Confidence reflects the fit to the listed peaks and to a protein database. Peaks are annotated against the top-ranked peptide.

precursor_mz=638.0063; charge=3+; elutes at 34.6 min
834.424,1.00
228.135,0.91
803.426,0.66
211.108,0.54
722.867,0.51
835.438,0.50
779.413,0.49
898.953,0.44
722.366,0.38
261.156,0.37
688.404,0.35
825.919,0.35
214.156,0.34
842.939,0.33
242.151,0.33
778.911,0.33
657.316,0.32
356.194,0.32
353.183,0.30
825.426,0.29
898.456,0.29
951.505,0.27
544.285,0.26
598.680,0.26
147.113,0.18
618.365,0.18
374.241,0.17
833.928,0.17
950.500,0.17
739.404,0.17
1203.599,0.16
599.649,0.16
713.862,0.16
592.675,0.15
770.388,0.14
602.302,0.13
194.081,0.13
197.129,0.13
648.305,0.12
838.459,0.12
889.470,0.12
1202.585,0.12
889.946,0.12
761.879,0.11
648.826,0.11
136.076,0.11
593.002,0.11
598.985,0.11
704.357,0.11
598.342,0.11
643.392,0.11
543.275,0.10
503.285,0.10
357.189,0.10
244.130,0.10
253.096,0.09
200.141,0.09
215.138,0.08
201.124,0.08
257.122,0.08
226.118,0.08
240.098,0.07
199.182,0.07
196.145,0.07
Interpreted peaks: {"y1": 147.113, "a2": 200.141, "b2-NH3": 211.108, "int QL-CO": 214.156, "b2": 228.135, "int QL": 242.151, "y2-NH3": 244.130, "int DH": 253.096, "y2": 261.156, "b3": 356.194, "y3": 374.241, "y4": 503.285, "y9^2": 544.285, "y11-NH3^2": 657.316, "y6": 688.404, "y12-NH3^2": 713.862, "y12^2": 722.366, "y12^2+i": 722.867, "y13-NH3^2": 770.388, "y13^2": 778.911, "y13^2+i": 779.413, "y7": 803.426, "y14-H2O^2": 833.928, "y14-NH3^2": 834.424, "y14^2": 842.939, "y15-NH3^2": 898.456, "y15-NH3^2+i": 898.953, "y8": 950.500, "y10": 1202.585}
Leading candidate: VQQLLQDHFN[Deamidated]GKELNK (confident)
Modifications: deamidation on N10 | Chemical formula: C84H134N24O27 | Theoretical neutral mass: 1910.9850 Da | Precursor error: +6.3 ppm | Matched intensity: 65% | Species: Dictyostelium discoideum | Observed mass: 1910.997 Da

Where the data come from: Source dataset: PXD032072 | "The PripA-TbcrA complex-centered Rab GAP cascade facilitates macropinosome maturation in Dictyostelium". Material from Dictyostelium discoideum was analysed. Digest: trypsin. Acquired on Q Exactive with HCD.